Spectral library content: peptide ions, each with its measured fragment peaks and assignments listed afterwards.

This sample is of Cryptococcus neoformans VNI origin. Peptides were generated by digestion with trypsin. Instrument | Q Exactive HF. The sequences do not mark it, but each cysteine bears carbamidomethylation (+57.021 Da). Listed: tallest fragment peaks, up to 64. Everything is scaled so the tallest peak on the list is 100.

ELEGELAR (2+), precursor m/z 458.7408
#1 (70.07 9)
#2 (72.08 100)
#3 (74.06 5)
#4 (84.05 14) [imm E-H2O]
#5 (84.08 9)
#6 (86.10 49) [imm L/I]
#7 (102.06 40) [a1]
#8 (104.05 12)
#9 (110.07 5)
#10 (120.08 26)
#11 (129.10 63)
#12 (130.05 4)
#13 (130.09 6)
#14 (136.08 6)
#15 (141.07 4)
#16 (143.12 4)
#17 (147.11 13)
#18 (155.08 5)
#19 (157.10 12)
#20 (167.06 9)
#21 (171.11 4)
#22 (171.15 7)
#23 (173.09 7)
#24 (173.13 18)
#25 (175.07 5)
#26 (175.12 18) [y1]
#27 (176.11 5)
#28 (183.08 6)
#29 (185.17 5)
#30 (187.07 9)
#31 (197.13 42)
#32 (199.14 5)
#33 (201.09 16)
#34 (214.08 25)
#35 (214.10 6)
#36 (215.14 37) [a2]
#37 (221.08 4)
#38 (221.13 7)
#39 (225.04 8)
#40 (225.12 24) [b2-H2O]
#41 (239.10 13)
#42 (243.13 13) [b2]
#43 (246.16 31) [y2]
#44 (249.12 4)
#45 (254.15 9)
#46 (282.15 11)
#47 (295.10 9)
#48 (298.10 5)
#49 (299.06 11)
#50 (332.19 4)
#51 (353.22 6)
#52 (354.17 7) [b3-H2O]
#53 (359.24 29) [y3]
#54 (369.12 7)
#55 (411.19 5) [b4-H2O]
#56 (430.26 5)
#57 (488.28 6) [y4]
#58 (517.30 44)
#59 (545.31 47) [y5]
#60 (583.26 4)
#61 (616.37 20)
#62 (656.34 9) [y6-H2O]
#63 (674.35 23) [y6]
#64 (715.44 4)
Match probability: 0.99

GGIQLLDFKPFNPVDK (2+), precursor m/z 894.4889
#1 (70.07 25) [imm P]
#2 (72.08 25) [imm V]
#3 (73.62 8)
#4 (75.50 7)
#5 (79.69 8)
#6 (81.56 9)
#7 (82.45 8)
#8 (84.08 16) [imm K-NH3]
#9 (86.10 100) [imm L/I]
#10 (94.04 7)
#11 (101.07 21) [imm Q]
#12 (110.15 7)
#13 (114.80 7)
#14 (129.10 22) [y1-H2O]
#15 (130.09 19) [y1-NH3]
#16 (134.31 8)
#17 (136.08 15)
#18 (147.11 63) [y1]
#19 (159.74 9)
#20 (167.94 8)
#21 (171.11 7) [internal GI]
#22 (200.14 11) [a3]
#23 (215.99 8)
#24 (228.13 50) [b3]
#25 (234.04 7)
#26 (242.15 32) [internal IQ]
#27 (243.11 10)
#28 (244.13 17) [y2-H2O]
#29 (245.16 17)
#30 (247.14 8)
#31 (262.14 81) [y2]
#32 (278.67 7)
#33 (287.14 8)
#34 (304.03 21)
#35 (311.17 9) [internal NPV]
#36 (312.15 15) [internal PVD]
#37 (349.24 8)
#38 (356.19 55) [b4]
#39 (424.25 31)
#40 (441.28 35) [a5]
#41 (444.25 9)
#42 (445.80 8)
#43 (452.25 46) [b5-NH3]
#44 (458.26 97) [y4]
#45 (469.28 88) [b5]
#46 (499.36 9)
#47 (507.79 8)
#48 (537.34 15)
#49 (554.37 19) [a6]
#50 (572.30 11) [y5]
#51 (582.36 47) [b6]
#52 (697.39 27) [b7]
#53 (713.13 16)
#54 (816.42 26) [y7]
#55 (849.34 9)
#56 (1366.57 9)
#57 (1645.59 10)
Match probability: 0.99